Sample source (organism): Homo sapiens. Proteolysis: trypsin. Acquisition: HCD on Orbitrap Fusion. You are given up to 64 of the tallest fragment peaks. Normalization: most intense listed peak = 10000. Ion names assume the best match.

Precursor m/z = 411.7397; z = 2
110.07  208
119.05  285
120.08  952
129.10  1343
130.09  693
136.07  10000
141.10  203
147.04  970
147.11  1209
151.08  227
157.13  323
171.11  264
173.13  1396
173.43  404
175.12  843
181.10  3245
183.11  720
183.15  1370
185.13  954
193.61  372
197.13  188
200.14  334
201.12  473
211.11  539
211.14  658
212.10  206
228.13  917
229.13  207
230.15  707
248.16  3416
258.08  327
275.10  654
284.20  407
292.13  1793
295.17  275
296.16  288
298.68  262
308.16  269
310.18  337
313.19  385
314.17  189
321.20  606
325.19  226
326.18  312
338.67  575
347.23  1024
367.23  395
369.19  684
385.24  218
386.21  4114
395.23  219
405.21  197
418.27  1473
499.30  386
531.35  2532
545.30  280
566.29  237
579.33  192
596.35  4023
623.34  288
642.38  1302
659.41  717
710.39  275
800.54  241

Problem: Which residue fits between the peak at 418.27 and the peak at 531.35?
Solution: Gap: 113.08 | Match: leucine or isoleucine (L/I) | Residue mass: 113.08

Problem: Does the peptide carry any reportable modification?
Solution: No.

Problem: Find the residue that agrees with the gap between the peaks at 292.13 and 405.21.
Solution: The interval measures 113.08 and matches leucine or isoleucine (L/I), residue mass 113.08.

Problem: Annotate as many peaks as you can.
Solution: 147.11: y(1) +K; 248.16: y(2) +T; 347.23: y(3) +V; 418.27: y(4) +A; 531.35: y(5) +I; 659.41: y(6) +Q; 292.13: b(2) +YQ; 405.21: b(3) +I; 129.10: y(1)-H2O; 130.09: y(1)-NH3; 230.15: y(2)-H2O; 201.12: y(4)-NH3++; 642.38: y(6)-NH3; 321.20: y(6)-H2O++; 275.10: b(2)-NH3; 157.13: internal IA-CO; 171.11: internal AV; 185.13: internal IA; 284.20: internal IAV; 313.19: internal QIA; 136.07: Y immonium

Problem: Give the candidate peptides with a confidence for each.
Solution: YQIAVTK (fairly high)
Another precursor seems to contribute: INPLPGGR, 2+, precursor 412.24. Ions: 175.12: y(1); 228.13: b(2); 325.19: b(3); 386.21: y(4); 499.30: y(5); 596.35: y(6); 710.39: y(7)